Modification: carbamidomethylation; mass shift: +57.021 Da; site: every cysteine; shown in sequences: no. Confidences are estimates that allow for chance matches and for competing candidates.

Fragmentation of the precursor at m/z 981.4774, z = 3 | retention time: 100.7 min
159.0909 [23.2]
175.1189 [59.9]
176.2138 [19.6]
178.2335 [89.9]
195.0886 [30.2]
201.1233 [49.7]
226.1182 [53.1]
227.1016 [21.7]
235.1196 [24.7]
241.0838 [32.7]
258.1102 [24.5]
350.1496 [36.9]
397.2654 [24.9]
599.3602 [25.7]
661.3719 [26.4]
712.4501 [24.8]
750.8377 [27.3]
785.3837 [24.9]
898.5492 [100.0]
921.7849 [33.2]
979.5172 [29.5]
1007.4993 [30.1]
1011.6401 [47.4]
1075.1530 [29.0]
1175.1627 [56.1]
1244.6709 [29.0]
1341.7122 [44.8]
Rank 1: unassigned
Precursor neutral mass: 2941.410 Da

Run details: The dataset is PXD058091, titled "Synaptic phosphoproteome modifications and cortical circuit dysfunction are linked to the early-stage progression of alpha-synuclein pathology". The sample analysed here came from Mus musculus. Conditions of this sample: strain: C57; material: sensorimotor cortex homogenate; treatment: monomeric alpha-synuclein (control); time: 3 months post-injection; extract: phosphopeptide enrichment (PolyMAC). Proteolytic enzyme: trypsin. Spectra were recorded on Orbitrap Fusion Lumos using HCD fragmentation.